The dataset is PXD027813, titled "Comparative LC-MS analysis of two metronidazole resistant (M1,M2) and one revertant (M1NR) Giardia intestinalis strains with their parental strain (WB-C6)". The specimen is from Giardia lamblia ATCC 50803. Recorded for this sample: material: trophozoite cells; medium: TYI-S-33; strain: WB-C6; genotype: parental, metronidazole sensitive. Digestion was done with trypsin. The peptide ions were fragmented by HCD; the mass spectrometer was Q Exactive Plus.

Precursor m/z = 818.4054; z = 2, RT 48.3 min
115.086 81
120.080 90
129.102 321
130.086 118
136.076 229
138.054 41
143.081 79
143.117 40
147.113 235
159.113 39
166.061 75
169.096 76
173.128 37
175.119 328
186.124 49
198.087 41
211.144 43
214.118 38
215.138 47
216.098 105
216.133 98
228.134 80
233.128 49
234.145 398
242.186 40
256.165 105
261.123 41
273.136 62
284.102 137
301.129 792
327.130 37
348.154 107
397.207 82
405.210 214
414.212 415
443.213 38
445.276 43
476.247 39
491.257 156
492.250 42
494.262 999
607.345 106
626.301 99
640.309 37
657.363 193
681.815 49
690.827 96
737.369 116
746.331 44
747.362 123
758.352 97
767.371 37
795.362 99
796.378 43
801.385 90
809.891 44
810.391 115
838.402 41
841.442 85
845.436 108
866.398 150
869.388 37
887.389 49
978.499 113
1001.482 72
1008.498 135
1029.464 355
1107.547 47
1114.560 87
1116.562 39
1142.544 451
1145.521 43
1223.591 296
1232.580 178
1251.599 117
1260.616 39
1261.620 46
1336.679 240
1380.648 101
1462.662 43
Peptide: AAIEGSEHAYIPYSK
Match probability: 99%
PTMs: none
Calculated monoisotopic mass: 1634.7940 Da
Error: +1.4 ppm
Bond coverage: 12 of 14
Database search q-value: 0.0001
Protein: Cytidine deaminase (GL50803_002101, A8B7B3)
Residues: 14-28
Taxon: Giardia intestinalis
Order not shown by the fragments: G5-S6
Marked peaks: 115.086: a2 | 129.102: y1-H2O | 130.086: y1-NH3 | 136.076: imm. Y | 143.081: b2 | 147.113: y1 | 211.144: int(IP) | 216.133: y2-H2O | 233.128: int(PY-CO) | 234.145: y2 | 256.165: b3 | 261.123: int(PY) | 348.154: int(PYS) | 397.207: y3 | 476.247: y4-H2O | 494.262: y4 | 607.345: y5 | 626.301: y11++ | 681.815: y12-H2O++ | 690.827: y12++ | 747.362: y13++ | 767.371: a8 | 795.362: b8 | 809.891: prec-NH3++ | 838.402: a9 | 841.442: y7 | 866.398: b9 | 978.499: y8 | 1029.464: b10 | 1107.547: y9 | 1142.544: b11 | 1251.599: y11 | 1380.648: y12